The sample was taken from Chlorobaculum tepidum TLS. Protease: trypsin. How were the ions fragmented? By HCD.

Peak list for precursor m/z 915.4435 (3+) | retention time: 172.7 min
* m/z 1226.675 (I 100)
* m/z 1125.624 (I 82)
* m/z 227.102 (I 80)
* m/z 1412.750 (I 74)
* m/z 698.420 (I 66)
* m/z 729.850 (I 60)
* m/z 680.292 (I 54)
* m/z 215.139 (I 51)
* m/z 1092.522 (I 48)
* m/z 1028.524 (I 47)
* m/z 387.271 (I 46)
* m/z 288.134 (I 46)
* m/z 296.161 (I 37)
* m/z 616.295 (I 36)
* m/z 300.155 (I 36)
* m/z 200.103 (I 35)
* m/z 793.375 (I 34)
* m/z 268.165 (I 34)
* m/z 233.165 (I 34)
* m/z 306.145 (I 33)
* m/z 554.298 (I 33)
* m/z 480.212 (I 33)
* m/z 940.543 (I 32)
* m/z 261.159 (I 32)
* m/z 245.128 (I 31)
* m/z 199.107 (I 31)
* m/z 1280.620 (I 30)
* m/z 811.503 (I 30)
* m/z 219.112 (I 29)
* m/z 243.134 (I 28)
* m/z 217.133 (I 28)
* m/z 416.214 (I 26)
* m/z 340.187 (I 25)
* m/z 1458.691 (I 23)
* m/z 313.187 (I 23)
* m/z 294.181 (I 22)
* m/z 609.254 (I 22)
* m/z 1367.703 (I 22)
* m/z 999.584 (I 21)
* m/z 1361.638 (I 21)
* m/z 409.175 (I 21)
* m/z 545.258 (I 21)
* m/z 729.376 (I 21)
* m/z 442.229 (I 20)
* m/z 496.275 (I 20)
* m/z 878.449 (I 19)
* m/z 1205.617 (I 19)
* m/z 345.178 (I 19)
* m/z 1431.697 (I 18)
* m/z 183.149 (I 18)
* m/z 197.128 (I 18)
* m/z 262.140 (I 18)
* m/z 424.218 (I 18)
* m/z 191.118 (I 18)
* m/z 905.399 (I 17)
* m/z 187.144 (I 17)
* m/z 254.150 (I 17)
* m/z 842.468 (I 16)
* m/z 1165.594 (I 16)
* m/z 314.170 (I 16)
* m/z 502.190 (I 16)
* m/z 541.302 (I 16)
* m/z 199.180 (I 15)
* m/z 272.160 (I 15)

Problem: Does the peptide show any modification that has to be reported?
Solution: Yes: oxidation on M24.

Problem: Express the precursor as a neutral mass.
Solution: Neutral mass = 3 × (m/z − 1.00728) = 2743.309 Da.

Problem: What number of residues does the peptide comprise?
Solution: Residue count: 26.

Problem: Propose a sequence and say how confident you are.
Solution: EIAQVGTISANNDPEIGELIAEAM[Oxidation]DK, 0.90

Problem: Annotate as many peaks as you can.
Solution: 215.139 -> a2, 243.134 -> b2, 254.150 -> internal-GTI-18, 262.140 -> y2, 272.160 -> internal-GTI, 296.161 -> b3-18, 300.155 -> internal-EIG, 313.187 -> internal-IAQ, 314.170 -> b3, 340.187 -> internal-PEI, 345.178 -> y3-64, 409.175 -> y3, 416.214 -> y4-64, 424.218 -> b4-18, 442.229 -> b4, 480.212 -> y4, 541.302 -> b5, 545.258 -> y5-64, 609.254 -> y5, 616.295 -> y6-64, 680.292 -> y6, 729.376 -> y7-64, 793.375 -> y7, 1028.524 -> y10-64, 1092.522 -> y10, 1205.617 -> y11, 1367.703 -> y13-64, 1431.697 -> y13
Apparently also in the isolation window: AFSIWTGQELPVDLVR (2+, m/z 915.99): 219.112 -> b2, 306.145 -> b3, 387.271 -> y3, 698.420 -> y6, 811.503 -> y7, 940.543 -> y8, 1125.624 -> y10, 1226.675 -> y11, 1412.750 -> y12